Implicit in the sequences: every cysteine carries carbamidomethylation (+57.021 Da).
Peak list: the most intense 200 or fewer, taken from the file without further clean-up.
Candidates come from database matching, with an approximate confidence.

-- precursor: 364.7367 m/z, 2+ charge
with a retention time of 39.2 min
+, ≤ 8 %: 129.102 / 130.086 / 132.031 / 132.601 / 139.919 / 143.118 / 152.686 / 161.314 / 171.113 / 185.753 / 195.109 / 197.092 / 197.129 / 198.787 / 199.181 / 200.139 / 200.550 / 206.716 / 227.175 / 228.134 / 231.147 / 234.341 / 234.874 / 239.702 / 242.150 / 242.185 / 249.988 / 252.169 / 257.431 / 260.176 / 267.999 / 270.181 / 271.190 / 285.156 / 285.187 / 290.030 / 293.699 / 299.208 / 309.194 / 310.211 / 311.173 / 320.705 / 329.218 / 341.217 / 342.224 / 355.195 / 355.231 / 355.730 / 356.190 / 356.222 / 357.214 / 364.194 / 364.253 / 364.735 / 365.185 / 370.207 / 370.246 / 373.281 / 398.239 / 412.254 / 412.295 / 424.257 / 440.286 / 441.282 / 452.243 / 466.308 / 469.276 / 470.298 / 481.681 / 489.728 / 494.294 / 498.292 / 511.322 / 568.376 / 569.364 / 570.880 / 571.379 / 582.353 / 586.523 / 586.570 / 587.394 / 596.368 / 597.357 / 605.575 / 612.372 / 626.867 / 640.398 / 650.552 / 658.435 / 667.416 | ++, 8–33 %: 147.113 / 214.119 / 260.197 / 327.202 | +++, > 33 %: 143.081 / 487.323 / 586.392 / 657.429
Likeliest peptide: AAVNIIK, 0.99
PTMs: none
Chemical formula: C33H61N9O9
Backbone bonds with an ion: 6 of 6
From protein: Large ribosomal subunit protein eL32A (rpl3202, P79015)
Organism: Schizosaccharomyces pombe
Neutral mass: 727.459 Da
Peak assignments:
129.102: y1-H2O
130.086: y1-NH3
143.081: b2
143.118: internal AV-CO
147.113: y1
171.113: internal AV
199.181: internal II-CO
200.139: internal NI-CO
214.119: internal VN
227.175: internal II
228.134: internal NI
242.150: b3
242.185: y2-H2O
260.197: y2
285.156: internal AVN
285.187: y5-NH3^2
293.699: y5^2
320.705: y6-NH3^2
327.202: internal VNI
329.218: y6^2
341.217: internal NII
342.224: internal NII M+1
356.190: b4
356.222: p-NH3^2
364.735: p^2
373.281: y3
398.239: internal AVNI
440.286: internal VNII
441.282: a5
469.276: b5
470.298: y4-NH3
487.323: y4
569.364: y5-NH3
586.392: y5
587.394: y5 M+1
640.398: y6-NH3
657.429: y6
658.435: y6 M+1

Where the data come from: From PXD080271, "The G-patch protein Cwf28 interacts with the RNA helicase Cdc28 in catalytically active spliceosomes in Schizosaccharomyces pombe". Sample species: Schizosaccharomyces pombe. Experimental condition: strain: h- cwf28-TAP::KanMX4; genotype: Cwf28 C-terminally TAP-tagged; material: tandem affinity purification eluate from cells; treatment: bait: Cwf28-TAP; medium: YE + 5S, 32 °C; extract: tandem affinity purification, tryptic digest. Digestion: trypsin. Instrument: LTQ Orbitrap Elite (fragmentation by HCD).